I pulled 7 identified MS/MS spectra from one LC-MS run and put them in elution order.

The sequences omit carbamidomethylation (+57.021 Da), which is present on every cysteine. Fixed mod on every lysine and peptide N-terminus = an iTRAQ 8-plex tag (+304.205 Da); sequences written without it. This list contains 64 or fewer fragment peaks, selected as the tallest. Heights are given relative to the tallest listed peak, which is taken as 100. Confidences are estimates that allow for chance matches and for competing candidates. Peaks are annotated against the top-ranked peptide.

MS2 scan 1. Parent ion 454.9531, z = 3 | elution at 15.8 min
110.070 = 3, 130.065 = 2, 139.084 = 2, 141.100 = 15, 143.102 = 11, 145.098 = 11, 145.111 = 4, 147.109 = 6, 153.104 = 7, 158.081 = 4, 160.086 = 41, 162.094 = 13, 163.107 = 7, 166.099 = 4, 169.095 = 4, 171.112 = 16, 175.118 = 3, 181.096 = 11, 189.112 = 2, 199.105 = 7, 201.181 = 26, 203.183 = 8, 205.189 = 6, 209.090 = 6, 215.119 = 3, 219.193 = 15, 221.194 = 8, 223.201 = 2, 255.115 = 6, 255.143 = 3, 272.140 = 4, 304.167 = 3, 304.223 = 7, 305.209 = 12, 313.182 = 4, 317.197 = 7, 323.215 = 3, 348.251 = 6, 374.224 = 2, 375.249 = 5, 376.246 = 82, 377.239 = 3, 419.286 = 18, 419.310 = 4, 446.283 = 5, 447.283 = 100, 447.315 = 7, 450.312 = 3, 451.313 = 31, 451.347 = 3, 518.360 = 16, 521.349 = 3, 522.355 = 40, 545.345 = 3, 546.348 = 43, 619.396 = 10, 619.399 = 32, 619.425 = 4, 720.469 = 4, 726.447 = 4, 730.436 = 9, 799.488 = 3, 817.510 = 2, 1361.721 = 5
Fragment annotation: b2 447.283 | b1 376.246 | b3 546.348 | y2 522.355 | y3 619.399 | y1 451.313 | a2 419.286 | a3 518.360 | int. AV 171.112 | int. PA-CO 141.100 | tag ion 305.209 | int. PT-H2O 181.096 | int. PT 199.105 | a1 348.251 | int. PA 169.095 | b5-H2O 726.447 | y5-H2O 799.488 | y5 817.510
Call: AAVPTPAK
Chance of being right: 0.99
Observed mass: 1361.837 Da

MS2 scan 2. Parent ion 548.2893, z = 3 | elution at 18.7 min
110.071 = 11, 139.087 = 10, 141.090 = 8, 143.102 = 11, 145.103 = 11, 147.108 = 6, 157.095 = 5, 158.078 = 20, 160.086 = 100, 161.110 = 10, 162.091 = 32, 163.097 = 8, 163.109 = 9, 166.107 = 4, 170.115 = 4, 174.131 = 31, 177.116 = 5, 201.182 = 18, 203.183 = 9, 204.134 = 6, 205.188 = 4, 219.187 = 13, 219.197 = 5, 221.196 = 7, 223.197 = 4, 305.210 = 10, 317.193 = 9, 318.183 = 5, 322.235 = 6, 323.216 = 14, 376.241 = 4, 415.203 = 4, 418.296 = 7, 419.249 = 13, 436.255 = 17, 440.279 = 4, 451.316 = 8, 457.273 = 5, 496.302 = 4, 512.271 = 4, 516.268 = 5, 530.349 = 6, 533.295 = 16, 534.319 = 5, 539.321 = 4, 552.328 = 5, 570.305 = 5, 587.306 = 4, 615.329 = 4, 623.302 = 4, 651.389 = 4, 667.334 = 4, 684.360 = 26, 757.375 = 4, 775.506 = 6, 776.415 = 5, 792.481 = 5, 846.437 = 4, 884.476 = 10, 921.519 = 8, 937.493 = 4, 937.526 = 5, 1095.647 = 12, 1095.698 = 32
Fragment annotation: y5 684.360 | b2 533.295 | b1 419.249 | H immonium 110.071 | y7 884.476 | b2-NH3 516.268 | y5-NH3 667.334 | y4 587.306 | b5 846.437
Call: NNPESLPQHFR
Chance of being right: 0.90
Observed mass: 1641.846 Da

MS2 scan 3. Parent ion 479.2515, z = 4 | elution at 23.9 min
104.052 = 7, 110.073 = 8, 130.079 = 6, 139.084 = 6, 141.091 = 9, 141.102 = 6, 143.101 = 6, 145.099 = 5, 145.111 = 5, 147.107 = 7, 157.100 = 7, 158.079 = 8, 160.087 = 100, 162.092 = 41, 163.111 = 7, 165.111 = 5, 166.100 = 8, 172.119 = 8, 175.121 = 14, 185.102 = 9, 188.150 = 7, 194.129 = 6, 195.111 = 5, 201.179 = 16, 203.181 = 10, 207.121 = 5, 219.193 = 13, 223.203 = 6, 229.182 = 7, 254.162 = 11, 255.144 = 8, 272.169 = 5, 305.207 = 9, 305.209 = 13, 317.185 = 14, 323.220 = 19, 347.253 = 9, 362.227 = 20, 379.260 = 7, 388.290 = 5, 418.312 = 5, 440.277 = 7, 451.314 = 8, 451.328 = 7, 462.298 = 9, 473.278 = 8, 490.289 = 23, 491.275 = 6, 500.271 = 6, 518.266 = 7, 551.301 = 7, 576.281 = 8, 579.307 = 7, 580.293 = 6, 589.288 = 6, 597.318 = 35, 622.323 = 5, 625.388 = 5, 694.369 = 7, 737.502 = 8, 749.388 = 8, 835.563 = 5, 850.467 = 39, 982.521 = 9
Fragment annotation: y7 850.467 | y5 597.318 | b2 490.289 | b1 362.227 | y1 175.121 | tag ion 305.209 | y2-H2O 254.162 | a2 462.298 | y2-NH3 255.144 | b4 749.388 | int. PRPPM 579.307 | y13+++ 518.266 | M immonium 104.052 | y4 500.271 | y5-NH3 580.293 | y2 272.169
Call: GQMQISDPRPPMPR
Chance of being right: 0.99
Observed mass: 1912.977 Da

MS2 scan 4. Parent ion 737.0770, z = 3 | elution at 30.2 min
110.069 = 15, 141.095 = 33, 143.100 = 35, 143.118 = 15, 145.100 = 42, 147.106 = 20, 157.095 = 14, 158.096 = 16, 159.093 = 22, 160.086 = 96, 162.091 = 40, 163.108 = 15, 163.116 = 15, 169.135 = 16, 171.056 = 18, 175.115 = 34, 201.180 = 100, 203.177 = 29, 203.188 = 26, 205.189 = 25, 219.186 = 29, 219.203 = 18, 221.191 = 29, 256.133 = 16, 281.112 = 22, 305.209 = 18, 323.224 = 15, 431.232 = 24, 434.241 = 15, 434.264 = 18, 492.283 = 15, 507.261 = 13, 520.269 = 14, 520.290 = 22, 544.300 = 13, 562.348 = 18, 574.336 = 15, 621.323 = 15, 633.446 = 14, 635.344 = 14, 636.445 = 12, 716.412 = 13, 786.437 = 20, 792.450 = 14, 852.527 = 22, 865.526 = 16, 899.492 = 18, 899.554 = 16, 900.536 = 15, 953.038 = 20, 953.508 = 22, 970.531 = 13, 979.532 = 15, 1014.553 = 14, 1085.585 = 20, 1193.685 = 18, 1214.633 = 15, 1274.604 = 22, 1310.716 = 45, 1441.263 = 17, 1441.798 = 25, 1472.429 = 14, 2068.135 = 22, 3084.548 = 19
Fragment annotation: b6 1310.716 | y1 175.115 | y3 431.232 | y9 1085.585 | y6 786.437 | tag ion 305.209 | y10 1214.633 | y8 1014.553
Call: EKEEADLLLEQQR
Chance of being right: 0.90
Observed mass: 2208.209 Da

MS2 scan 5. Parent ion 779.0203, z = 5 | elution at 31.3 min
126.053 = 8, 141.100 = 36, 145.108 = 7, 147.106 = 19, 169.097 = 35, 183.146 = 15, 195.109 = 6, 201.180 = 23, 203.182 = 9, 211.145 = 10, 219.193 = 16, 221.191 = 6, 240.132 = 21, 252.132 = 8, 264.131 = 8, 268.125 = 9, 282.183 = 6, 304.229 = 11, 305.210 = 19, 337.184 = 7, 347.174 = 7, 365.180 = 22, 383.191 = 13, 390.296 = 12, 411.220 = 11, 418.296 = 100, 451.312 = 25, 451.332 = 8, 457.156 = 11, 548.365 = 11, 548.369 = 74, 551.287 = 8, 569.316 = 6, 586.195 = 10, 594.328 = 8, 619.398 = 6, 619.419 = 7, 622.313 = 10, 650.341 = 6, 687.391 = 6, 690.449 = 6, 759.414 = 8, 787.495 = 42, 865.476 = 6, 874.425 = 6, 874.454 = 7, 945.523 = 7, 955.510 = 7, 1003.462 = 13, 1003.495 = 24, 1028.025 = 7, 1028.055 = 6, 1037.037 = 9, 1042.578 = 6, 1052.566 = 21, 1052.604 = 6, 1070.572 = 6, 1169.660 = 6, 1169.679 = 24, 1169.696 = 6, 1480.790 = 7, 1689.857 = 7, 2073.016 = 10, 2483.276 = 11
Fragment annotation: b1 418.296 | y2 548.369 | y5 787.495 | int. PA 169.097 | y1 451.312 | b6 1003.495 | y9 1169.679 | int. APA 240.132 | tag ion 305.210 | int. PPST 383.191 | a1 390.296 | b22 2483.276 | int. PLAE 411.220 | int. PEDD 457.156 | b18 2073.016 | int. PEDDE 586.195 | int. PL 211.145 | b18++ 1037.037 | b4 759.414 | b18-H2O++ 1028.025 | b5 874.454 | int. PAPA 337.184 | b13 1689.857 | y3 619.398 | y4 690.449 | y31^5 650.341
Call: LPEDDEPPARPPAPAGASPLAEPAAPPSTPAAPK
Chance of being right: 0.90
Observed mass: 3890.065 Da

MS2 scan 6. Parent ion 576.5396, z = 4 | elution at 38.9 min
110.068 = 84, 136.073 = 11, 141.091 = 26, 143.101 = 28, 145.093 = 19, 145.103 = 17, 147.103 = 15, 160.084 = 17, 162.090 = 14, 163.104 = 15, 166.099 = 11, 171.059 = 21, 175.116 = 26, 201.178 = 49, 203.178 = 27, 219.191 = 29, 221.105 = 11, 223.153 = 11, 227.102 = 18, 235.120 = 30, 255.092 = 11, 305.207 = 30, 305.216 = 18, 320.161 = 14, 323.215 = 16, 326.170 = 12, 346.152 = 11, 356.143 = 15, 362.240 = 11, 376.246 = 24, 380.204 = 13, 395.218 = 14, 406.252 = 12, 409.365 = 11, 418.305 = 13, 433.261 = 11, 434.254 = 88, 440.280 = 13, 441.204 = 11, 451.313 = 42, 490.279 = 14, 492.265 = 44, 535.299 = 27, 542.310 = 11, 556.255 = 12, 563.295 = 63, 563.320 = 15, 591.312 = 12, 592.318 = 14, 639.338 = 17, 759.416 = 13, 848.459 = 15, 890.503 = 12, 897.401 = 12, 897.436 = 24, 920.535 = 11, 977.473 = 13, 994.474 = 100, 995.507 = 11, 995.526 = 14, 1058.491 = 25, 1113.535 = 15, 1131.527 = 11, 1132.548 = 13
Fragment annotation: y8-CH4SO 994.474 | b1 434.254 | H immonium 110.068 | b2 563.295 | y4-CH4SO 492.265 | y5+++ 235.120 | a2 535.299 | y1 175.116 | y8 1058.491 | int. PEE 356.143 | b5 848.459 | int. TAF 320.161 | b6 995.526 | b4-H2O 759.416 | a1 406.252 | y9-CH4SO 1131.527
Call: EELTAFLHPEEFPHM(ox)R
Chance of being right: 0.90
Observed mass: 2302.129 Da

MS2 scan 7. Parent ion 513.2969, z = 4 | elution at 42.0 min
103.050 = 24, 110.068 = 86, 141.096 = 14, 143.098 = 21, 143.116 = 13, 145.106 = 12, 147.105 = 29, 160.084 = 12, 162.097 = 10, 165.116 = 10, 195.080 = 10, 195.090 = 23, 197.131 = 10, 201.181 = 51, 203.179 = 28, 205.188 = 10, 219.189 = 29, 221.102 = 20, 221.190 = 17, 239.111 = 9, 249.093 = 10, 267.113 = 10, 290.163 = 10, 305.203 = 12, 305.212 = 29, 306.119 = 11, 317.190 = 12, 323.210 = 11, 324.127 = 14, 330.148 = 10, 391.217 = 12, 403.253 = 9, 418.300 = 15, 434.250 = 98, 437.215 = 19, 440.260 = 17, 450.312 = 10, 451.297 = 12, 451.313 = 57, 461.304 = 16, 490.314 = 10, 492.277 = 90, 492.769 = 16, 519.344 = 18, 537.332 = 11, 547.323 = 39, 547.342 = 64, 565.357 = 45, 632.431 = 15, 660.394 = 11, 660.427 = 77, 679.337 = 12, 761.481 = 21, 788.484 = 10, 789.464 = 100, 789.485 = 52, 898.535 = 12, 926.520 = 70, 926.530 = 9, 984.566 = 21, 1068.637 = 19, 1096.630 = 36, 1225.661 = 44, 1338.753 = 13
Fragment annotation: b4 789.464 | b1 434.250 | b6++ 492.277 | H immonium 110.068 | b3 660.427 | b5 926.520 | b2 547.342 | y1 451.313 | y2 565.357 | b8 1225.661 | b7 1096.630 | tag ion 305.212 | int. IEHG 437.215 | a7 1068.637 | a2 519.344 | a3 632.431 | int. EHG 324.127 | b9 1338.753 | int. EHG-H2O 306.119
Call: EIIEHGIELFNK
Chance of being right: 0.99
Observed mass: 2049.158 Da

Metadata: The specimen is from Mus musculus. Recorded for this sample: material: cultured fibroblast cells; time: 24 h treatment; medium: DMEM with 10% fetal bovine serum; mixed in run: normal NIH-3T3 and Ras-transformed NIH-3T3 cells treated with vehicle (DMSO), geldanamycin, PU-H71 or pochoxime A. Digest: trypsin. The data come from TripleTOF 5600.